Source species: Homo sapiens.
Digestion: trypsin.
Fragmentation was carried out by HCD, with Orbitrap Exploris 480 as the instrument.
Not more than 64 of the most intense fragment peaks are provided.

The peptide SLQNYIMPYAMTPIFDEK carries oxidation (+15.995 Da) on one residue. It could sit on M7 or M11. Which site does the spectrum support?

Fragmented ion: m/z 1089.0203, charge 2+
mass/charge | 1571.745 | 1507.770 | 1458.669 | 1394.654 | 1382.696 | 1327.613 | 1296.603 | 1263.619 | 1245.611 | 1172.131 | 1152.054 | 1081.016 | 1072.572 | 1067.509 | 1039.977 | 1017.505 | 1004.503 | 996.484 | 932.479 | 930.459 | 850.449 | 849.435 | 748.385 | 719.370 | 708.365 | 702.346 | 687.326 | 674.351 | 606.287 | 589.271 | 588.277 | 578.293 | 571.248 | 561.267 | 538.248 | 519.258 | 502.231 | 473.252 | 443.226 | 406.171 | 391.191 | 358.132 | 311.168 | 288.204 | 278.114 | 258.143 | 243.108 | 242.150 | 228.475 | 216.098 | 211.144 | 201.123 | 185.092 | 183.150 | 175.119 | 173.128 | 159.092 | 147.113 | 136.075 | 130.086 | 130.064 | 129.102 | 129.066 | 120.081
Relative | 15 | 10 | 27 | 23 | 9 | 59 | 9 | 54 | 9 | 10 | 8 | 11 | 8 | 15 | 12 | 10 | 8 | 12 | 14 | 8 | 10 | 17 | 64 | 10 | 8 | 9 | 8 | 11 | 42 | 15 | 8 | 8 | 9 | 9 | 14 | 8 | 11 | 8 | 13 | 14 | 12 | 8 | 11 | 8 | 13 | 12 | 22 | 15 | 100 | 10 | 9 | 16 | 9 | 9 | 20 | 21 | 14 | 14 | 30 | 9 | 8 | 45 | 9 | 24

The site turns out to be M11: SLQNYIMPYAM(ox)TPIFDEK. On the basis of y9 at 1067.509 and y11 at 1327.613, the site that fits is M11, not M7.

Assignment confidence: high
Ions assigned:
immonium F: 120.081
y1-H2O: 129.102
y1-NH3: 130.086
immonium Y: 136.075
y1: 147.113
a2: 173.128
int PI-CO: 183.150
b2: 201.123
int PI: 211.144
int LQ: 242.150
int QN: 243.108
y2-H2O: 258.143
int NY: 278.114
b3-H2O: 311.168
int QNY: 406.171
b4: 443.226
int LQNY: 519.258
y4: 538.248
a5: 578.293
b5-H2O: 588.277
b5: 606.287
b6-NH3: 702.346
b6: 719.370
y6: 748.385
y7: 849.435
y9: 1067.509
y11-CH4SO: 1263.619
y11: 1327.613
y12: 1458.669
y13: 1571.745